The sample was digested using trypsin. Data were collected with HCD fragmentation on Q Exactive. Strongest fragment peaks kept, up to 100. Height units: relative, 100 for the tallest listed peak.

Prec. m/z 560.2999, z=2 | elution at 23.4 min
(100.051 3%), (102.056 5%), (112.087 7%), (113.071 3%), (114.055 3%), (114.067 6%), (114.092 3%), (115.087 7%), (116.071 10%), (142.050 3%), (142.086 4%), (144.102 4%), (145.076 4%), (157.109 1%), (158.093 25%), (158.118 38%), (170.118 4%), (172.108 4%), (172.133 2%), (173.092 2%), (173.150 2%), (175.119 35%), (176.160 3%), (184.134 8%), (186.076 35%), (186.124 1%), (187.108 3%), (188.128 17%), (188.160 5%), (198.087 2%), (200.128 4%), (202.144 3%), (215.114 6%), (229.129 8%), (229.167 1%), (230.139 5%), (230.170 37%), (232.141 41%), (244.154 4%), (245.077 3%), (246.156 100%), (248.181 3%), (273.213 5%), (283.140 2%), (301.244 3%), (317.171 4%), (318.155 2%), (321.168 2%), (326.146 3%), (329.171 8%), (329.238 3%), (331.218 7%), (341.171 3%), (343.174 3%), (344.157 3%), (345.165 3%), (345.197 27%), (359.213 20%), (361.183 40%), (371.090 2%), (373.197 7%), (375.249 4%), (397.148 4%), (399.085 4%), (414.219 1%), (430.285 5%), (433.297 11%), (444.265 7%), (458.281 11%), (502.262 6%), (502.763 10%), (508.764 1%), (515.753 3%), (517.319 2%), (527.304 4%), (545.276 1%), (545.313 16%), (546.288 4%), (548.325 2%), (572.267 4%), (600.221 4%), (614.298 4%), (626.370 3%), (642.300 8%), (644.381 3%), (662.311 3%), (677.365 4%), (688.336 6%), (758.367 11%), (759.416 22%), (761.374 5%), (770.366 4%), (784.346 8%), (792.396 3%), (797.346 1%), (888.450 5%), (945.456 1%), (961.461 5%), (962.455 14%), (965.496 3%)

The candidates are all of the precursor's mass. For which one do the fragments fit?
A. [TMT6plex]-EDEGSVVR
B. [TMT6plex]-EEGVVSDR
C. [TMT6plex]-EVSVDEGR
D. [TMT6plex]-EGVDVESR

C, [TMT6plex]-EVSVDEGR. b and y ion matches: 5 for A, 5 for B, 11 for C and 4 for D.

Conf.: fairly high
What each peak is: y2+ (232.141) | y3+ (361.183) | whole tag (230.170) | y1+ (175.119) | y1-NH3+ (158.093) | b5+ (759.416) | b1+ (359.213) | b3+ (545.313) | b2+ (458.281) | a1+ (331.218) | imm R-NH3 (112.087) | y2-NH3+ (215.114) | imm E (102.056) | a2+ (430.285) | b6+ (888.450) | y7+ (761.374) | b3-H2O+ (527.304) | y3-H2O+ (343.174) | b4+ (644.381) | y3-NH3+ (344.157) | b4-H2O+ (626.370) | y6+ (662.311) | a3+ (517.319) | y1-H2O+ (157.109)